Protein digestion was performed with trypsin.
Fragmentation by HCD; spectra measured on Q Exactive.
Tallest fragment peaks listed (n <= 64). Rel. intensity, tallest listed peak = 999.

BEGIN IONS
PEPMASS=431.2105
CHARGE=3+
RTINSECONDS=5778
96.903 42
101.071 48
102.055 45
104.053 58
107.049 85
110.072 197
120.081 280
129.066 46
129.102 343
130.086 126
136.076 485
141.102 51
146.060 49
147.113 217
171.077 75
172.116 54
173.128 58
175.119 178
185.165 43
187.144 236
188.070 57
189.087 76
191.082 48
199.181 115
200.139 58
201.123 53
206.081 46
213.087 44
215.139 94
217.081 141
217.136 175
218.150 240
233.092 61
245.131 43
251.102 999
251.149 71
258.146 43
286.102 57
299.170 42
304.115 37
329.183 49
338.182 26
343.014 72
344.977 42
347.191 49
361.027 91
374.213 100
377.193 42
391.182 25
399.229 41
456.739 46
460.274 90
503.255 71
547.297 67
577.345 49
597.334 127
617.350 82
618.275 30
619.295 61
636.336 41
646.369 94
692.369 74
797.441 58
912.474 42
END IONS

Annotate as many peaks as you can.
y1 147.113 | y2 218.150 | y3 347.191 | y4 460.274 | y5 597.334 | y5(2+) 299.170 | y7 797.441 | y7(2+) 399.229 | y8 912.474 | y8(2+) 456.739 | y1-H2O 129.102 | y1-NH3 130.086 | y2-H2O 200.139 | y2-NH3 201.123 | y3-H2O 329.183 | a2 251.102 | int. TD-CO 189.087 | int. TD 217.081 | int. LH 251.149 | int. TDS-H2O 286.102 | int. TDS 304.115 | int. SLH 338.182 | immonium E 102.055 | immonium H 110.072 | immonium Y 136.076

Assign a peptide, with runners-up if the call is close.
DYTDSLHLEAK (almost certain)

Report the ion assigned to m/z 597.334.
For m/z 597.334, the assignment is y5: the last 5 residues (HLEAK), charge 1+.

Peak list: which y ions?
y1, y2, y3, y4, y5, y7 and y8.

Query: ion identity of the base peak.
The ion a2 accounts for m/z 251.102: the first 2 residues (DY), charge 1+, minus CO.